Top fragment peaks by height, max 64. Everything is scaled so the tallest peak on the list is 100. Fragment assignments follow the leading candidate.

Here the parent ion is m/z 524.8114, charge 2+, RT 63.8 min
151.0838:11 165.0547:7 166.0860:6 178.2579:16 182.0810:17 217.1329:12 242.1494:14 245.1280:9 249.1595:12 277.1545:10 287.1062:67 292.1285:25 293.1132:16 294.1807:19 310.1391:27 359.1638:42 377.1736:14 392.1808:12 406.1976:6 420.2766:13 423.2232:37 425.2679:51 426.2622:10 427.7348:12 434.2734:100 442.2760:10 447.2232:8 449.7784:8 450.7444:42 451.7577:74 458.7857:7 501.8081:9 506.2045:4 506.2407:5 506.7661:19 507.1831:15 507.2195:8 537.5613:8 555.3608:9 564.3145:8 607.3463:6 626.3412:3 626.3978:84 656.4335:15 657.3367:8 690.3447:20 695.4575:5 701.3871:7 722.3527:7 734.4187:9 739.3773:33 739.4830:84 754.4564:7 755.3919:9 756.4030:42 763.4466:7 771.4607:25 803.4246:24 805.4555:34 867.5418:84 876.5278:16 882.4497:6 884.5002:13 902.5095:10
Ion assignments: y1 +Y = 182.0810; y2 +Q = 310.1391; y3 +L = 423.2232; y5 +LA = 607.3463; y6 +R = 763.4466; y7 +L = 876.5278; b4 = 442.2760; b5 +L = 555.3608; b6 +A = 626.3978; b7 +L = 739.4830; b8 +Q = 867.5418; b8(2+) = 434.2734; y2-H2O = 292.1285; y2-NH3 = 293.1132; y3-NH3 = 406.1976; b8-H2O(2+) = 425.2679; int LQ = 242.1494
Top candidate: TALRLALQY (confidence 99%)
Theoretical neutral mass: 1047.6077 Da
Matched intensity: 44%
Bonds covered: 7 of 8
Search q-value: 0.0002
Protein: Colorectal mutant cancer protein (MCC, P23508)
Order not shown by the fragments: T1-A2
Likely also present: FPANNIVKF (2+, m/z 525.29): y1 = 166.0860; b2 = 245.1280; y2 = 294.1807; b6 = 657.3367; y6 = 734.4187; b7 = 756.4030; y7 = 805.4555; b8 = 884.5002; y8 = 902.5095

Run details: Origin (species): Homo sapiens. The sample: material: brain tumor tissue; clinical group: medulloblastoma; extract: HLA class I immunoprecipitation (W6/32). The peptides went into the measurement without being digested by a protease. Fragment spectra were generated by CID and measured on Orbitrap Fusion Lumos.